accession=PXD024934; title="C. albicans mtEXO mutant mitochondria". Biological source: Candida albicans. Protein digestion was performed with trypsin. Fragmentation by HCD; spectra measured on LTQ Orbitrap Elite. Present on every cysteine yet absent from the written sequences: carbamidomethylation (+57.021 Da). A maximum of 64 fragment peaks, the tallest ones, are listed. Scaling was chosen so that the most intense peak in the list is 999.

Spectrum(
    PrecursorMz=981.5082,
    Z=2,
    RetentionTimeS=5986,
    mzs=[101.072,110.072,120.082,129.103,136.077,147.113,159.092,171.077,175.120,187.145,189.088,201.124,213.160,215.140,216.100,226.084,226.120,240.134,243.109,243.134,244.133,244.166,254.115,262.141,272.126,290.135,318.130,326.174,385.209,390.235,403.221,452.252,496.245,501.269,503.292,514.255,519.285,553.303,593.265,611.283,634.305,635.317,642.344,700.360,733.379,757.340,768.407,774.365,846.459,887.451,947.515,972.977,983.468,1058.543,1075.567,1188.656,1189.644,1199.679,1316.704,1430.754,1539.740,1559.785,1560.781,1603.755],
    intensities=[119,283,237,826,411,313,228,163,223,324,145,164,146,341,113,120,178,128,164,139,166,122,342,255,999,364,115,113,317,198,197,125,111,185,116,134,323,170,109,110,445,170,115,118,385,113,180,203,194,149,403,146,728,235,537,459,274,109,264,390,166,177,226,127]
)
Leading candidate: STTLENQIQTIVDEKDK
Estimated confidence: confident, 99%
Next best: n/a
Theoretical neutral mass: 1960.9953 Da
Precursor mass error: +3.3 ppm
Matched intensity: 64%
Protein: Uncharacterized protein (CAALFM_C404300CA, Q59P99)
Neutral mass: 1961.002 Da
Residues whose order the peaks leave open: S1-T2
Peak identities: immonium Q at 101.072, y1-H2O+ at 129.103, y1+ at 147.113, b2-H2O+ at 171.077, internal-TL-CO at 187.145, b2+ at 189.088, internal-IV at 213.160, internal-TL at 215.140, internal-NQ at 243.109, internal-LE at 243.134, y2-H2O+ at 244.133, y2+ at 262.141, b3-H2O+ at 272.126, b3+ at 290.135, b4-H2O+ at 385.209, y3+ at 390.235, b4+ at 403.221, y4-H2O+ at 501.269, b5-H2O+ at 514.255, y4+ at 519.285, y5+ at 634.305, y6+ at 733.379, b7-NH3+ at 757.340, b7+ at 774.365, y7+ at 846.459, b8+ at 887.451, y8+ at 947.515, y9-NH3+ at 1058.543, y9+ at 1075.567, y10+ at 1188.656, y11+ at 1316.704, y12+ at 1430.754, y13+ at 1559.785, y13+ iso1 at 1560.781